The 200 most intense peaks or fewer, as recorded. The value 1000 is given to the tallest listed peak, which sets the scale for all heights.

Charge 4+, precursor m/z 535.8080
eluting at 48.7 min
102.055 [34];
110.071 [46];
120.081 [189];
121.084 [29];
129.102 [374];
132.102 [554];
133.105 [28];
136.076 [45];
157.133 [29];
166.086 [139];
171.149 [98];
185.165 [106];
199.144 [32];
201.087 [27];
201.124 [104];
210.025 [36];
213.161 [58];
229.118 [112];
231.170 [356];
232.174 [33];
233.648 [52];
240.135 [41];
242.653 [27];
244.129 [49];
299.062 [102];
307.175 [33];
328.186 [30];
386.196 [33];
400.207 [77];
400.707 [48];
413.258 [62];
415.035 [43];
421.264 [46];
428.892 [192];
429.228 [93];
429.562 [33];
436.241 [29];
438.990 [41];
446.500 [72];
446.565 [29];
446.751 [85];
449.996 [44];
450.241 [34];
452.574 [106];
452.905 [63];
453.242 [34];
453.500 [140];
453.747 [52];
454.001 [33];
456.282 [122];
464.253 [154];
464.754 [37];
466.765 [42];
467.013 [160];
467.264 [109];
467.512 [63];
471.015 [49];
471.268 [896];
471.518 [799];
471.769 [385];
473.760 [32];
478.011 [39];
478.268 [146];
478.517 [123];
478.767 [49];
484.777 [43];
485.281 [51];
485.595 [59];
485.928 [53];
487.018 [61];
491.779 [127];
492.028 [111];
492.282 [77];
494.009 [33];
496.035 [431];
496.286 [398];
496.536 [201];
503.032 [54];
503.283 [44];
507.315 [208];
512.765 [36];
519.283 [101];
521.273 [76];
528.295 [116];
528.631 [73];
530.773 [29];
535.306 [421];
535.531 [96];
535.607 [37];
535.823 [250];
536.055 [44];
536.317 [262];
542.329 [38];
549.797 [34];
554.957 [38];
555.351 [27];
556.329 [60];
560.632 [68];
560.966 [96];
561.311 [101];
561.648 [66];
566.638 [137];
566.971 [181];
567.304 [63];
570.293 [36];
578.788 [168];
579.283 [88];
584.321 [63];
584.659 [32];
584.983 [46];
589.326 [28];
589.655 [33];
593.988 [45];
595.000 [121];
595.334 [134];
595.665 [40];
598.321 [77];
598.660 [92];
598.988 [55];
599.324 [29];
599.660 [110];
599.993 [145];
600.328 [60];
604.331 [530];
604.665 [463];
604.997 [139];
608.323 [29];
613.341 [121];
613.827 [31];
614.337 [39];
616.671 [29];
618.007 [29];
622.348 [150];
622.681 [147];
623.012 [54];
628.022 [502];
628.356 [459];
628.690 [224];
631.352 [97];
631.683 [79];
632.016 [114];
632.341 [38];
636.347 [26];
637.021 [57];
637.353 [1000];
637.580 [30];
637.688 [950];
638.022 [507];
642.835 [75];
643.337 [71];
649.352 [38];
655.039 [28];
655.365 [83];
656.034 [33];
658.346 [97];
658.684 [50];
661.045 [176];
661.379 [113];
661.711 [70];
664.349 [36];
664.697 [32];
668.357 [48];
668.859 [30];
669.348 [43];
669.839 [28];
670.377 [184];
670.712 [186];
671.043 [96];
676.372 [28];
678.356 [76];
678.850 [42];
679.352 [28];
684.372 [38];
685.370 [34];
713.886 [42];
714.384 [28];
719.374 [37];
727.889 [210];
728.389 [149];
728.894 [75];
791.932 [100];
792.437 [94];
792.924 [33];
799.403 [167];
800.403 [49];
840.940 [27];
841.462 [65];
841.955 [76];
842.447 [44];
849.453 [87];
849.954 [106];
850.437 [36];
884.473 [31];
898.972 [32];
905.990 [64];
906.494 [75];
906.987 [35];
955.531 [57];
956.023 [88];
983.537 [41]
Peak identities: 132.102: y1; 231.170: y2; 413.258: b3; 242.653: b4(2+); 613.341: b5; 307.175: b5(2+); 684.372: b6; 799.403: b7; 400.207: b7(2+); 464.253: b8(2+); 521.273: b9(2+); 578.788: b10(2+); 386.196: b10(3+); 642.835: b11(2+); 428.892: b11(3+); 678.356: b12(2+); 452.574: b12(3+); 727.889: b13(2+); 485.595: b13(3+); 791.932: b14(2+); 528.295: b14(3+); 849.453: b15(2+); 566.638: b15(3+); 905.990: b16(2+); 604.331: b16(3+); 955.531: b17(2+); 637.353: b17(3+); 670.377: b18(3+); 213.161: y2-18; 983.537: y18-18(2+); 233.648: b4-18(2+); 512.765: b9-17(2+); 669.348: b12-18(2+); 669.839: b12-17(2+); 719.374: b13-17(2+); 840.940: b15-17(2+); 328.186: DLV internal; 456.282: VKDL internal; 102.055: imm E; 133.105: y1 13C; 232.174: y2 13C; 400.707: b7(2+) 13C; 429.228: b11(3+) 13C; 429.562: b11(3+) 13C2; 452.905: b12(3+) 13C; 453.242: b12(3+) 13C2; 464.754: b8(2+) 13C; 485.928: b13(3+) 13C; 528.631: b14(3+) 13C; 566.971: b15(3+) 13C; 567.304: b15(3+) 13C2; 604.665: b16(3+) 13C; 604.997: b16(3+) 13C2; 637.688: b17(3+) 13C; 638.022: b17(3+) 13C2; 643.337: b11(2+) 13C; 670.712: b18(3+) 13C; 671.043: b18(3+) 13C2; 685.370: b6 13C; 728.389: b13(2+) 13C; 728.894: b13(2+) 13C2; 792.437: b14(2+) 13C; 800.403: b7 13C; 849.954: b15(2+) 13C; 906.494: b16(2+) 13C; 906.987: b16(2+) 13C2
Top hit: RQKAEADKNDKAVKDLVVL (confidence 99%)
Mods: none
Error: +0.8 ppm
Explained intensity: 40%
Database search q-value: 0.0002
Precursor neutral mass: 2139.203 Da
Order not fixed by the main ion series: R1-K3

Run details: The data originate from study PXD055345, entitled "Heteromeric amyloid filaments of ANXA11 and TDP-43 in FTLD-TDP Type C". The specimen is from Homo sapiens. Sarkosyl-insoluble filaments, HFIP disassembly, urea, reduction/alkylation, chymotrypsin digestion, STAGE-tip fractionation (5-60% MeCN), nanoLC C18, Q Exactive Plus, DDA top15. Experimental condition: material: prefrontal cortex, sarkosyl-insoluble filament extract; clinical group: FTLD-TDP type C; extract: sarkosyl-insoluble, chymotrypsin digest; fraction: 3. The protein sample was treated with chymotrypsin for digestion. The measurements used Q Exactive Plus as the mass spectrometer and HCD for fragmentation.